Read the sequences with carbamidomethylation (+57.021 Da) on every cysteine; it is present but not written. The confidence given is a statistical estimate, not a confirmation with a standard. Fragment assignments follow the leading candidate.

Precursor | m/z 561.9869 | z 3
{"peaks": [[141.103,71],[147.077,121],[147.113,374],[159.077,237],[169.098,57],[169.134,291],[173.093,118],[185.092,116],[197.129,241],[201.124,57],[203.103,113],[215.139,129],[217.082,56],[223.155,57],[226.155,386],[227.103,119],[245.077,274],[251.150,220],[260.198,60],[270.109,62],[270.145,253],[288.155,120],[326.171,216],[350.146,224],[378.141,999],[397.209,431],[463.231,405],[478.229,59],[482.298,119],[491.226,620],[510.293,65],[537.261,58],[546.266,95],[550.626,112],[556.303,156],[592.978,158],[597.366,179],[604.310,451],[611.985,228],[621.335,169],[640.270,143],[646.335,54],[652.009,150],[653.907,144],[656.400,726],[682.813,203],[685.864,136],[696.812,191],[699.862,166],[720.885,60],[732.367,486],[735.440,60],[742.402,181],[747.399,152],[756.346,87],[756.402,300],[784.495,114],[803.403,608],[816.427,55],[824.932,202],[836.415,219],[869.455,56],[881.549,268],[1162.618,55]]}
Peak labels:
141.10  int. AP-CO
147.11  y1
169.10  int. AP
169.13  int. PV-CO
197.13  int. PV
223.16  int. HI-CO
226.16  int. PK
251.15  int. HI
260.20  y2
326.17  int. PVE
350.15  a3
378.14  b3
397.21  int. PVEA
463.23  a4
491.23  b4
510.29  int. PVEAI
597.37  y11(2+)
604.31  b5
653.91  y12(2+)
656.40  y6
732.37  b6
784.50  y7
803.40  b7
881.55  y8
Possible peptides: {"[-17.0265]-QEHIIQAPKPVEAIK": 0.99}
Modifications: cyclisation to pyroglutamate on the N-terminus
Elemental formula: C77H126N20O22
Theoretical neutral mass: 1682.9356 Da
Intensity explained: 59%
Cleavages seen: 9 of 14
Protein: Cysteine and histidine-rich domain-containing protein 1 (Chordc1, Q9D1P4)
Position in protein: 93-107

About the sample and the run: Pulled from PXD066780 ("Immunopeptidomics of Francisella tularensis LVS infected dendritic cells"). No protease was added before measurement. The spectra were recorded on Q Exactive.